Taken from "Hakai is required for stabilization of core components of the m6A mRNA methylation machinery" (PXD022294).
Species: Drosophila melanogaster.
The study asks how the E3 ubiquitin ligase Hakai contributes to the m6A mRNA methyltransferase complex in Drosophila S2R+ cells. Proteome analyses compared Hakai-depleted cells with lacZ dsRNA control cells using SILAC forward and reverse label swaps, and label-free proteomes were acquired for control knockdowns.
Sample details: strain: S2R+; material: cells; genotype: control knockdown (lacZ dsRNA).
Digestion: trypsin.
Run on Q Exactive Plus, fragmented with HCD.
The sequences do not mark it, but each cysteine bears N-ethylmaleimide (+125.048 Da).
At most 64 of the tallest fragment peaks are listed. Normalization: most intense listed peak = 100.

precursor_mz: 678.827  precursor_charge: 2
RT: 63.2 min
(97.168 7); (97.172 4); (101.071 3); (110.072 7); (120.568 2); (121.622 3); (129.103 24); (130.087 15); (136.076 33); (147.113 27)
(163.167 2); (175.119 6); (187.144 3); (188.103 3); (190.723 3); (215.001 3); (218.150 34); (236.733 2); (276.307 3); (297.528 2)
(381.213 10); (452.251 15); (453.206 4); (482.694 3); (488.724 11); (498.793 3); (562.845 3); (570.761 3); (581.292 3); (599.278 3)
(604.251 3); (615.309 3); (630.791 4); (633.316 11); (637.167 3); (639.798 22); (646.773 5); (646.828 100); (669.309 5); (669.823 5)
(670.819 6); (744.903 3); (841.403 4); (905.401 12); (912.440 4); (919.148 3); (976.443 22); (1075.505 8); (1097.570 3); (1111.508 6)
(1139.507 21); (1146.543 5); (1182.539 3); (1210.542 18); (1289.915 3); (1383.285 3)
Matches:
* M(ox)TREELEAYAK, confident, 99%
PTMs: oxidation on M1 | Chemical formula: C57H93N15O21S | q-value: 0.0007 | Protein match: Claspin (Claspin, Q8IRB5) | Location: 566-576 | Species: Drosophila melanogaster | Observed mass: 1355.639 Da
Marked peaks:
(97.168 7) unassigned; (97.172 4) unassigned; (101.071 3) unassigned; (110.072 7) unassigned; (120.568 2) unassigned; (121.622 3) unassigned; (129.103 24) y1-H2O; (130.087 15) y1-NH3; (136.076 33) imm. Y; (147.113 27) y1
(163.167 2) unassigned; (175.119 6) unassigned; (187.144 3) unassigned; (188.103 3) unassigned; (190.723 3) unassigned; (215.001 3) unassigned; (218.150 34) y2; (236.733 2) unassigned; (276.307 3) unassigned; (297.528 2) unassigned
(381.213 10) y3; (452.251 15) y4; (453.206 4) b7++; (482.694 3) unassigned; (488.724 11) b8++; (498.793 3) unassigned; (562.845 3) unassigned; (570.761 3) unassigned; (581.292 3) y5; (599.278 3) b5-CH4SO
(604.251 3) unassigned; (615.309 3) unassigned; (630.791 4) unassigned; (633.316 11) unassigned; (637.167 3) unassigned; (639.798 22) unassigned; (646.773 5) unassigned; (646.828 100) precursor-CH4SO++; (669.309 5) unassigned; (669.823 5) precursor-H2O++
(670.819 6) unassigned; (744.903 3) unassigned; (841.403 4) b7-CH4SO; (905.401 12) b7; (912.440 4) b8-CH4SO; (919.148 3) unassigned; (976.443 22) b8; (1075.505 8) b9-CH4SO; (1097.570 3) unassigned; (1111.508 6) a9
(1139.507 21) b9; (1146.543 5) b10-CH4SO; (1182.539 3) unassigned; (1210.542 18) b10; (1289.915 3) unassigned; (1383.285 3) unassigned